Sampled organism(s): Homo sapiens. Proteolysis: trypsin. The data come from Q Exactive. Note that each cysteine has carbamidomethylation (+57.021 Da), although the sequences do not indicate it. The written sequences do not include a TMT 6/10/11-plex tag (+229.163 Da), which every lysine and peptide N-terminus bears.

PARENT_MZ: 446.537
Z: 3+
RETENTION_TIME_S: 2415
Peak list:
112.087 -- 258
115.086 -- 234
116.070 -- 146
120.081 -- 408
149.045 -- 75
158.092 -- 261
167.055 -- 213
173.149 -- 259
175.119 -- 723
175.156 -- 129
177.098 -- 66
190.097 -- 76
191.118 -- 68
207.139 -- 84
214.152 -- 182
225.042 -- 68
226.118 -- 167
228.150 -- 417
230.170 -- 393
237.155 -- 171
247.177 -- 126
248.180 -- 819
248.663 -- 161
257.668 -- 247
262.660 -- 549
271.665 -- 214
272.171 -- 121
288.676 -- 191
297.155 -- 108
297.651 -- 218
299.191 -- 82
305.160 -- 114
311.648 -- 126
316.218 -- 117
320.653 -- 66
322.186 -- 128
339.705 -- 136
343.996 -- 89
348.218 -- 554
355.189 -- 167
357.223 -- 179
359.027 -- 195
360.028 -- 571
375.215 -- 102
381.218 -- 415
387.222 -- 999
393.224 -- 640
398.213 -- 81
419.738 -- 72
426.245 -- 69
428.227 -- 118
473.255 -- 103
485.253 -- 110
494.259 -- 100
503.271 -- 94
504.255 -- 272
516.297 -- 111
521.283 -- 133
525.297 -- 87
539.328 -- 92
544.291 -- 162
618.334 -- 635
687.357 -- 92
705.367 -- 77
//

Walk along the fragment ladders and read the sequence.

Precursor record: m/z 446.537 | charge 3+ | neutral mass 1336.589 Da.

From the C-terminus, the y series, with water plus one proton (19.018) as its origin:
y1 175.119: +156.101 = R
y2 322.186: +147.067 = F
y3 393.224: +71.038 = A
y4 521.283: +128.059 = Q
y5 618.334: +97.051 = P
How far from the last y ion to MH+? 719.26 = an unresolved gap

From these steps alone: (719.26 Da)PQAFR.

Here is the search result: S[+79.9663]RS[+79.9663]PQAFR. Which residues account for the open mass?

[+229.1629]-S[+79.9663]RS[+79.9663] accounts for the 719.26 gap (calc. 719.261).
Its calculated mass is 1336.589 Da, and the precursor gives 1336.589.

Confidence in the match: 99%
Peak assignments: y1 = 175.119, y3 = 393.224, y5 = 618.334, b2-H3PO4++ = 228.150, imm(F) = 120.081, tag ion = 230.170, y4-NH3 = 504.255, y1-NH3 = 158.092, imm(R-NH3) = 112.087, y4 = 521.283, y2 = 322.186, b3-H3PO4++ = 311.648, y2-NH3 = 305.160, int(PQA) = 297.155, y3-H2O = 375.215, y4-H2O = 503.271, y6-H3PO4 = 687.357